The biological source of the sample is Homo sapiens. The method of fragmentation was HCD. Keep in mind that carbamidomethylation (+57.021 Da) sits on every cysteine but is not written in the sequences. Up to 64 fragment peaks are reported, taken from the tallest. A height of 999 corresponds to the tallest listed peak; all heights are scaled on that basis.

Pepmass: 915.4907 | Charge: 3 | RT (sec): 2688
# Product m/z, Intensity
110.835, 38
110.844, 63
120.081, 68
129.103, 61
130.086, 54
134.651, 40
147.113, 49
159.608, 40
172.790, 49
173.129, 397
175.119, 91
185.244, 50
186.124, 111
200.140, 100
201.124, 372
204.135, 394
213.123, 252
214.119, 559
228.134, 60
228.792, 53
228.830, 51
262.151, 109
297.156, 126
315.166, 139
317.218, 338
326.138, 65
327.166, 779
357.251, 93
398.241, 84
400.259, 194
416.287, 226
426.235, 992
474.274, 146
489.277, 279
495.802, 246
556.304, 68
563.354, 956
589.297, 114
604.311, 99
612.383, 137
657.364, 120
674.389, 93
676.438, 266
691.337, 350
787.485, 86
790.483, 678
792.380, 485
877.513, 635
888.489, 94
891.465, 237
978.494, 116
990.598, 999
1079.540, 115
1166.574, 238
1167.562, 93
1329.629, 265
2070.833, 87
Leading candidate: [+43.0058]-DVVHVKDANGNSFATRLSNIFVIGK (0.90)
Modifications: carbamylation on the N-terminus
Theoretical neutral mass: 2743.4406 Da
Precursor error: +3.5 ppm
Explained intensity: 42%
Measured neutral mass: 2743.450 Da
Order not fixed by the main ion series: D1-V5, K6-R16
Peak labels: 120.081 [immonium F] | 129.103 [y1-H2O] | 130.086 [y1-NH3] | 147.113 [y1] | 186.124 [y2-H2O] | 204.135 [y2] | 297.156 [b5++] | 315.166 [int KDA] | 317.218 [y3] | 416.287 [y4] | 474.274 [int NIFV] | 495.802 [y9++] | 563.354 [y5] | 676.438 [y6] | 790.483 [y7] | 877.513 [y8] | 990.598 [y9]